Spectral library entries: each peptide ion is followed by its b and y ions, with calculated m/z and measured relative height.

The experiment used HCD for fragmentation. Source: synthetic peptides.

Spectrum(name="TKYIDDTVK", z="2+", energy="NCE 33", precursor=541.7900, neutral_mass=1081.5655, m_z=[147.113, 230.150, 246.181, 347.229, 393.213, 462.256, 491.266, 506.297, 577.283, 621.324, 690.367, 736.351, 837.399, 853.430, 981.525], h=[17, 31, 8, 16, 15, 17, 11, 3, 24, 2, 34, 3, 2, 100, 1], annotation=["y1", "b2", "y2", "y3", "b3", "y4", "y8^2", "b4", "y5", "b5", "y6", "b6", "b7", "y7", "y8"])

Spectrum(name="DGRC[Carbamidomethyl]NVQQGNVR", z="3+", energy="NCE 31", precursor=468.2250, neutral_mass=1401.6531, m_z=[175.119, 274.187, 287.159, 302.119, 351.188, 351.653, 388.230, 415.682, 445.252, 479.712, 489.187, 573.310, 603.230, 615.810, 701.369, 800.437, 830.357], h=[12, 5, 1, 9, 2, 18, 5, 5, 66, 2, 7, 100, 72, 1, 48, 1, 11], annotation=["y1", "y2", "y5^2", "b5^2", "y6^2", "b6^2", "y3", "b7^2", "y4", "b8^2", "b4", "y5", "b5", "y10^2", "y6", "y7", "b7"])

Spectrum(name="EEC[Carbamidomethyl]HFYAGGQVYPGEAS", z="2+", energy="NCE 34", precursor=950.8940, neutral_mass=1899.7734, m_z=[106.050, 177.087, 306.130, 363.151, 419.123, 460.204, 556.182, 590.230, 623.267, 639.764, 703.250, 866.314, 937.351, 994.372, 1051.394, 1179.452, 1278.521, 1441.584], h=[4, 6, 3, 3, 3, 100, 21, 4, 15, 1, 35, 24, 22, 7, 11, 32, 19, 9], annotation=["y1", "y2", "y3", "y4", "b3", "y5", "b4", "b10^2", "y6", "b11^2", "b5", "b6", "b7", "b8", "b9", "b10", "b11", "b12"])

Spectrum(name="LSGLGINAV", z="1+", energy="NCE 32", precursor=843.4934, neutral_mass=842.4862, m_z=[189.123, 201.123, 258.145, 303.166, 371.229, 416.250, 428.250, 473.272, 541.334, 586.356, 643.377, 655.377, 726.414], h=[6, 10, 35, 23, 15, 7, 100, 7, 30, 4, 9, 14, 28], annotation=["y2", "b2", "b3", "y3", "b4", "y4", "b5", "y5", "b6", "y6", "y7", "b7", "b8"])

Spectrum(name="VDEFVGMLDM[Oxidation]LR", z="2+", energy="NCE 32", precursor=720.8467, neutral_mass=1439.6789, m_z=[175.119, 215.103, 288.203, 344.145, 435.238, 491.214, 550.265, 590.282, 647.304, 663.349, 794.390, 851.411, 950.480, 1097.548, 1226.591, 1341.618], h=[8, 45, 4, 49, 8, 25, 13, 3, 2, 20, 12, 100, 35, 13, 4, 3], annotation=["y1", "b2", "y2", "b3", "y3", "b4", "y4", "b5", "b6", "y5", "y6", "y7", "y8", "y9", "y10", "y11"])